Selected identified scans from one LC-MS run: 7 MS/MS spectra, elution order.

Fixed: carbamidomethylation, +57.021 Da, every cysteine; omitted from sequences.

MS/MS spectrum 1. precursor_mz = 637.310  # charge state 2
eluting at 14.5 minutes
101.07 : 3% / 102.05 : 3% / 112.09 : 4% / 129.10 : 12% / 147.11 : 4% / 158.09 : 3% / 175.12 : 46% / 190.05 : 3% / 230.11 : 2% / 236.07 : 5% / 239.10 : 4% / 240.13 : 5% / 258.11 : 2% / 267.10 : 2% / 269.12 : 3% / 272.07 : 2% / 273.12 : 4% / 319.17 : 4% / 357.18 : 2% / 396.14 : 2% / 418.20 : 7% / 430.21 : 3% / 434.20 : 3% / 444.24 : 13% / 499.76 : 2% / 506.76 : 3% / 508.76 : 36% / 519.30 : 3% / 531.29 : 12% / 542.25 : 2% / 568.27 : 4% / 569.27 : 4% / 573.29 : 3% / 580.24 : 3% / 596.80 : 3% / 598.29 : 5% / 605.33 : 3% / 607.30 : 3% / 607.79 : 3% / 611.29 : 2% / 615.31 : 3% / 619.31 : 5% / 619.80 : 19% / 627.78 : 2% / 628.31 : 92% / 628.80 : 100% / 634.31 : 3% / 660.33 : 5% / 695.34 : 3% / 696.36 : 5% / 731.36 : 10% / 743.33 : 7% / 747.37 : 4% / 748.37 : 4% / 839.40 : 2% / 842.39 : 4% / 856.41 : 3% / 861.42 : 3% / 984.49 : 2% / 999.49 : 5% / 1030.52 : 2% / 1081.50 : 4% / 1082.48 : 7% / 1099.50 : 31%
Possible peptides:
* QEERAEIGADR [0.99]
Formula: C50H84N18O21
Intensity explained: 73%
Measured neutral mass: 1272.605 Da
Order not shown by the fragments: Q1-E2, G8-A9
Peak assignments:
precursor-17^2+ 628.80
precursor-18^2+ 628.31
y1 175.12
y9^2+ 508.76
b10 1099.50
y8^2+ 444.24
y5 531.29
y7 731.36
b6 743.33
b10-17 1082.48
y4 418.20
y9-17 999.49
y6 660.33
b10-18 1081.50
immonium R-17 112.09
y2-17 273.12
y1-17 158.09
b7 856.41
immonium E 102.05
a1 101.07
a2 230.11
y9-18^2+ 499.76
b9 984.49
y7-18^2+ 357.18
b2 258.11
b7-17 839.40

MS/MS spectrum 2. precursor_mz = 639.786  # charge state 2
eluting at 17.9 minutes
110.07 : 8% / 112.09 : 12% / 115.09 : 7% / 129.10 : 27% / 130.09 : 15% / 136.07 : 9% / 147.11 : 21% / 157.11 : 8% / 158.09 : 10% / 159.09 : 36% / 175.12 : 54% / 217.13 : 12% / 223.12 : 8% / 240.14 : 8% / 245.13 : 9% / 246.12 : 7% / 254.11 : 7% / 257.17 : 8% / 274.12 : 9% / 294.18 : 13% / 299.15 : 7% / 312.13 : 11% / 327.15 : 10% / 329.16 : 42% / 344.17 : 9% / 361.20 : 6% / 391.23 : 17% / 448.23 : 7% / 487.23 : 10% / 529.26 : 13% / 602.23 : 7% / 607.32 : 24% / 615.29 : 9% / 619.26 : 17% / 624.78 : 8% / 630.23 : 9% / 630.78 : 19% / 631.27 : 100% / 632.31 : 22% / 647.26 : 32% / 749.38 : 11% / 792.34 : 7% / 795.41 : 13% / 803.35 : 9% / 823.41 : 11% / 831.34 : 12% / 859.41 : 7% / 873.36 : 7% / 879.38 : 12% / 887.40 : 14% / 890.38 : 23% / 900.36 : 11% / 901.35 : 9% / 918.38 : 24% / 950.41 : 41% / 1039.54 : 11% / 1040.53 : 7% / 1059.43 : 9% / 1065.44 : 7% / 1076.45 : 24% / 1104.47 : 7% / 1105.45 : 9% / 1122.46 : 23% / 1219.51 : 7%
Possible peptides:
* RGDASCPSSWR [0.99]
Formula: C51H79N19O18S
Intensity explained: 62%
Measured neutral mass: 1277.557 Da
Order not shown by the fragments: P7-S8
Peak assignments:
precursor-17^2+ 631.27
y1 175.12
b3 329.16
y8 950.41
immonium W 159.09
b6 647.26
b9 918.38
y10 1122.46
a9 890.38
y5 632.31
precursor-18^2+ 630.78
a6 619.26
b8 831.34
y7 879.38
immonium R-17 112.09
b3-17 312.13
b9-18 900.36
y1-17 158.09
b5 487.23
y5-17 615.29
b9-17 901.35
y2-17 344.17
internal SW 274.12
b6-17 630.23
a8 803.35
y1-18 157.11
y9 1065.44
y3 448.23
internal SW-28 246.12
y6 792.34
y2 361.20

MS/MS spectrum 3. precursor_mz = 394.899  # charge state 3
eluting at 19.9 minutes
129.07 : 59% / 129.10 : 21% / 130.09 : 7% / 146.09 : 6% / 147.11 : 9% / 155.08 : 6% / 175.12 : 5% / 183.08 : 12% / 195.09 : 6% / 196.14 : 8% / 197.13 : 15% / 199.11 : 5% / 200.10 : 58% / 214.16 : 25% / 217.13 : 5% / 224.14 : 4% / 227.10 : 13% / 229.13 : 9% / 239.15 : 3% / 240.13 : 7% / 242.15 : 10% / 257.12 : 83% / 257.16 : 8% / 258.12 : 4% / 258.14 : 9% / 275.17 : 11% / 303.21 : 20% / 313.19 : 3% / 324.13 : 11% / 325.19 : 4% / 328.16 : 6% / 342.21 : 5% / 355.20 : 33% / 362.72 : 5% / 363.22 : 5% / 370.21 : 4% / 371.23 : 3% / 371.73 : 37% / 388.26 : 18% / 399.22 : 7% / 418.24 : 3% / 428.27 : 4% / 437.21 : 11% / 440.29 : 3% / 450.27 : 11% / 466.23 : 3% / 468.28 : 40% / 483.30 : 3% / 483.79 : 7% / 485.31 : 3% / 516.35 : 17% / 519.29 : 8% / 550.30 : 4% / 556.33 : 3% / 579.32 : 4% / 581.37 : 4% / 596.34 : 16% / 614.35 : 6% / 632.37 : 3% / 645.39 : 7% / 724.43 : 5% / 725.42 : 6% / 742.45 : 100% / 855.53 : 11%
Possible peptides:
* AGAQIPEKIQK [0.99]
Formula: C52H91N15O16
Intensity explained: 77%
Measured neutral mass: 1181.675 Da
Order not shown by the fragments: none
Peak assignments:
y6 742.45
internal GAQ 257.12
b2 129.07
b3 200.10
internal IPEK 468.28
y6^2+ 371.73
internal PEK 355.20
internal QI-28 214.16
y1-18 129.10
y3 388.26
y4 516.35
internal PEKIQ 596.34
internal PE 227.10
y7 855.53
y2 275.17
internal QI 242.15
y2-17 258.14
y1 147.11
y2-18 257.16
y5 645.39
y1-17 130.09
y8-17^2+ 483.79
y6-17 725.42
b4 328.16
y6-18 724.43
internal PE-28 199.11
y6-18^2+ 362.72
y6-17^2+ 363.22
internal GAQI 370.21
y7^2+ 428.27
y8-18^2+ 483.30
internal AQI 313.19
y10^2+ 556.33
y3-17 371.23

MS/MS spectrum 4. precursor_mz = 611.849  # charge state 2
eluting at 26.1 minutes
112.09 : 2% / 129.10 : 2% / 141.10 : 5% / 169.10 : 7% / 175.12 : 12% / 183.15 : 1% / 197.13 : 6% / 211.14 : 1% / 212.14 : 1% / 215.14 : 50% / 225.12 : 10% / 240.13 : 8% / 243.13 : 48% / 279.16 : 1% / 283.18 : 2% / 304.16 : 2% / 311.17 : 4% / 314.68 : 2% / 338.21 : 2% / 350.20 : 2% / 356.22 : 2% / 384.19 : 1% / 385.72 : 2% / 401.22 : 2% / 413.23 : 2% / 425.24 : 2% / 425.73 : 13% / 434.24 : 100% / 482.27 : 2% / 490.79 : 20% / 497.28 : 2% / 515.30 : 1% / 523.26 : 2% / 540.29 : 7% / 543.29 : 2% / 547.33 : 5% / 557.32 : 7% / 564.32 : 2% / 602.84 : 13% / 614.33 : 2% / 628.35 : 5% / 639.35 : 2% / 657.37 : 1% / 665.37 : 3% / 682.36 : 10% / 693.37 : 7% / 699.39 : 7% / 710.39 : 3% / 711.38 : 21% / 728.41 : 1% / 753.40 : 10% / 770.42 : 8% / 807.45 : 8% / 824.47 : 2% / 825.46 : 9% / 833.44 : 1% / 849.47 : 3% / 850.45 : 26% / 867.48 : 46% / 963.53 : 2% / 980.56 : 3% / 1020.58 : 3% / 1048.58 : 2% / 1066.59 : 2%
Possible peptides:
* ELLPAAAPRER [0.99]
Formula: C53H91N17O16
Intensity explained: 84%
Measured neutral mass: 1221.683 Da
Order not shown by the fragments: P8-R9
Peak assignments:
y8^2+ 434.24
a2 215.14
b2 243.13
y8 867.48
y8-17 850.45
y9^2+ 490.79
precursor-18^2+ 602.84
y8-17^2+ 425.73
y1 175.12
y6-17 682.36
y7-17 753.40
b2-18 225.12
internal PAA 240.13
y7 770.42
y4-17 540.29
internal PA 169.10
y4 557.32
y6 699.39
internal PA-28 141.10
y10^2+ 547.33
y5 628.35
internal PAAA 311.17
y8-18 849.47
a10 1020.58
y9 980.56
y6^2+ 350.20
y7^2+ 385.72
internal PAAAPR 564.32
y9-17 963.53
immonium R-17 112.09
b3-18 338.21
b10 1048.58
y5^2+ 314.68
y8-18^2+ 425.24
y9-17^2+ 482.27
b3 356.22
y2 304.16
internal LP 211.14
internal LP-28 183.15

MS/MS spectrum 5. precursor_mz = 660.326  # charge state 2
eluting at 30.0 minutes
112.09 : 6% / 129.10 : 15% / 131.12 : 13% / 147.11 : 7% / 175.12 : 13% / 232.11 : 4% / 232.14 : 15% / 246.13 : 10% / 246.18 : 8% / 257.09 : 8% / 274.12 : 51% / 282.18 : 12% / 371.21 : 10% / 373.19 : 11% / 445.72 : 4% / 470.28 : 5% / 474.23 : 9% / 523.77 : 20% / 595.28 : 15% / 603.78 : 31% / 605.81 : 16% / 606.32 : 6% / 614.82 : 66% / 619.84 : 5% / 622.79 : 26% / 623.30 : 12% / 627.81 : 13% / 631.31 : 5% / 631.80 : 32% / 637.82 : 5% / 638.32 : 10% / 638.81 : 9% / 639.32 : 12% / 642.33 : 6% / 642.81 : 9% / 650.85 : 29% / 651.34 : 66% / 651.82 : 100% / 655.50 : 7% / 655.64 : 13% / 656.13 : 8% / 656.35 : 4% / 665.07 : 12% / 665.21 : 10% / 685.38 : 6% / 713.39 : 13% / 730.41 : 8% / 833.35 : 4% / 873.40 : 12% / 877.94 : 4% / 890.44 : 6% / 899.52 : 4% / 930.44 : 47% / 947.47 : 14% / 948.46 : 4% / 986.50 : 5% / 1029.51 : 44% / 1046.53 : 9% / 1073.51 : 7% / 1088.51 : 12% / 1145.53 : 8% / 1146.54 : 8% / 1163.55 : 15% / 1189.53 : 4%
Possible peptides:
* LCVGCGWVRGR [0.99]
Formula: C55H90N20O14S2
Intensity explained: 50%
Measured neutral mass: 1318.637 Da
Order not shown by the fragments: G6-W7, V8-R9
Peak assignments:
precursor-17^2+ 651.82
b2 274.12
y8-17 930.44
y9-17 1029.51
y10^2+ 603.78
y9^2+ 523.77
y2 232.14
y10-17^2+ 595.28
y8 947.47
y1 175.12
y6-17 713.39
b9 1088.51
y7-17 873.40
b3 373.19
a2 246.13
y3-17 371.21
y9 1046.53
y8^2+ 474.23
b10 M+1 1146.54
b10 1145.53
y6 730.41
immonium R-17 112.09
y7 890.44
y4-17 470.28
y5-17 656.35
b7 833.35
y7^2+ 445.72
y10-17 1189.53

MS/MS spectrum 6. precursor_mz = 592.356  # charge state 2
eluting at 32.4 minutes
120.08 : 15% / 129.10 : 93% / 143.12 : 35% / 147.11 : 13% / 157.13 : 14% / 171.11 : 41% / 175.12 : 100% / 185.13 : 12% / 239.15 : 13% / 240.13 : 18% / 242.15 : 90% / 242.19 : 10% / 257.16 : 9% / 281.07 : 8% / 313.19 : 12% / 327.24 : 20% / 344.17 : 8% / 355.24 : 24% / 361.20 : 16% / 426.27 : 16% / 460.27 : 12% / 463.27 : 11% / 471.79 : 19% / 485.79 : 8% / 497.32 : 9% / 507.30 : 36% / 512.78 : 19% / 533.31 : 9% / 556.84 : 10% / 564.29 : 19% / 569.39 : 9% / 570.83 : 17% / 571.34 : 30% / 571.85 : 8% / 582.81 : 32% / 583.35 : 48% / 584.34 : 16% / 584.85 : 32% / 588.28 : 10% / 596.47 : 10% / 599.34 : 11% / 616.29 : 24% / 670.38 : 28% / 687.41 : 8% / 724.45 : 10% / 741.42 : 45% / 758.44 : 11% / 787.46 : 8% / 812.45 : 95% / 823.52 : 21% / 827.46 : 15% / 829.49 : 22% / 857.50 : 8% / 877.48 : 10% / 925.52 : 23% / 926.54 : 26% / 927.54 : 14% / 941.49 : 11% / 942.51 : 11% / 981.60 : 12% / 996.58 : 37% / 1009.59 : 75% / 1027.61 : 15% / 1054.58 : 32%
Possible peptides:
* AVAIAAARVWR [0.99]
Formula: C54H90N18O12
Intensity explained: 61%
Measured neutral mass: 1182.697 Da
Order not shown by the fragments: A7-R8
Peak assignments:
y1 175.12
y7-17 812.45
b3 242.15
b10 1009.59
precursor-18^2+ 583.35
y6-17 741.42
b2 171.11
y9-17 996.58
y9^2+ 507.30
a2 143.12
y5-17 670.38
b4 355.24
y8-17 925.52
y7 829.49
b9 823.52
a4 327.24
y8^2+ 471.79
y2 361.20
b5 426.27
internal AI-28 157.13
internal AI 185.13
y3 460.27
a10 981.60
y4-17 599.34
y8-17^2+ 463.27
y6 758.44
b8 724.45
y10^2+ 556.84
b6 497.32
y5 687.41
y2-17 344.17

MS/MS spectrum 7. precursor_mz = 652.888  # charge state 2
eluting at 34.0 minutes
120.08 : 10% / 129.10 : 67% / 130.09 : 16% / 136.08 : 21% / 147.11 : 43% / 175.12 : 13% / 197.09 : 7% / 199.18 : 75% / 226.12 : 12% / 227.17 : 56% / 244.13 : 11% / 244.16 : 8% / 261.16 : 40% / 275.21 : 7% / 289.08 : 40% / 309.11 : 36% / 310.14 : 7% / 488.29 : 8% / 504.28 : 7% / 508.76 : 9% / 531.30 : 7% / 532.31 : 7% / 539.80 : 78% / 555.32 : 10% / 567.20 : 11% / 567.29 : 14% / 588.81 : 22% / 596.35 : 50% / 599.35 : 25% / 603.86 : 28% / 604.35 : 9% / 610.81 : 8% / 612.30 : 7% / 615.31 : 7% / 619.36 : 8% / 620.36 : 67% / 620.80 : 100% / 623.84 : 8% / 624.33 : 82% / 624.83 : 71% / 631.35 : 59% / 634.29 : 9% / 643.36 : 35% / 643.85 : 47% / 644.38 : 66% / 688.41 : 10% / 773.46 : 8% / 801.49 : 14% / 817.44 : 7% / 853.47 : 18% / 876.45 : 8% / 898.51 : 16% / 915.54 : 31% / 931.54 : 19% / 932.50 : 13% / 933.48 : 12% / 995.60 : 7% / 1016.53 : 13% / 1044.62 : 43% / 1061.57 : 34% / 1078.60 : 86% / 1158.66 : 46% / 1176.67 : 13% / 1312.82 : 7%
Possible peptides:
* LLYNLRASLNK [0.99]
Formula: C59H101N17O16
Intensity explained: 50%
Measured neutral mass: 1303.761 Da
Order not shown by the fragments: A7-S8
Peak assignments:
y9 1078.60
y9^2+ 539.80
a2 199.18
y1-18 129.10
precursor-17^2+ 644.38
b2 227.17
y10^2+ 596.35
b10 1158.66
y1 147.11
b9 1044.62
y2 261.16
y9-17 1061.57
y8 915.54
b5-18 599.35
immonium Y 136.08
b8 931.54
y8-17 898.51
y1-17 130.09
y7 801.49
y2-17 244.13
y6 688.41
b6 773.46
y5 532.31
y9-17^2+ 531.30
b4 504.28

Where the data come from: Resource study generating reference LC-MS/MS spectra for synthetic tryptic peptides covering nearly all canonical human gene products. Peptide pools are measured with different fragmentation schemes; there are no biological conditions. Conditions of this sample: run type: standard. MS/MS fragmentation: HCD. No biological sample was used; the peptides were synthesised.